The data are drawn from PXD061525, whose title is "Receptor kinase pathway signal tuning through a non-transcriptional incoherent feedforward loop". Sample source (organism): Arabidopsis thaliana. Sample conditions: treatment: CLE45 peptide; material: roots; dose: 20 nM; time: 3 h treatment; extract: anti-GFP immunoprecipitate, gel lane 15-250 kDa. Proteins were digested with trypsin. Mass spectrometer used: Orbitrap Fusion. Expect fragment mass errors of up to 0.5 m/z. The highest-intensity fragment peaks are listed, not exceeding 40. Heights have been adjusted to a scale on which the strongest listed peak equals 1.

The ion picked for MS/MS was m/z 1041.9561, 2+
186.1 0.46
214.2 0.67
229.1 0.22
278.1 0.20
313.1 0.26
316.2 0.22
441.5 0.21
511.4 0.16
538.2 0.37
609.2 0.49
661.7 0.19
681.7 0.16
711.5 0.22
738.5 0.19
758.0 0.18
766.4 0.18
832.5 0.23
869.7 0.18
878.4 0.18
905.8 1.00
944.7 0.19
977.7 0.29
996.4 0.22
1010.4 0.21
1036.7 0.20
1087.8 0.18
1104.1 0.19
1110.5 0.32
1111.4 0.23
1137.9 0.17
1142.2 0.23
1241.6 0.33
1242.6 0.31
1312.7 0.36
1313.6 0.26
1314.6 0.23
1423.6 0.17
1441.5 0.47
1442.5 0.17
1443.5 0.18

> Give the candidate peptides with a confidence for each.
{"NVVESLEAMNEEEAMEMK": "firm"}

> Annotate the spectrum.
a2 186.1, b2 214.2, y2 278.1, b3 313.1, b5-H2O 511.4, y4 538.2, y5 609.2, y6 738.5, y8 996.4, y9 1110.5, y9 13C 1111.4, y10 1241.6, y10 13C 1242.6, y11 1312.7, y11 13C 1313.6, y12-H2O 1423.6, y12 1441.5, y12 13C 1442.5

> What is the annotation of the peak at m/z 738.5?
The m/z 738.5 peak is y6, meaning the last 6 residues (EAMEMK), charge 1+.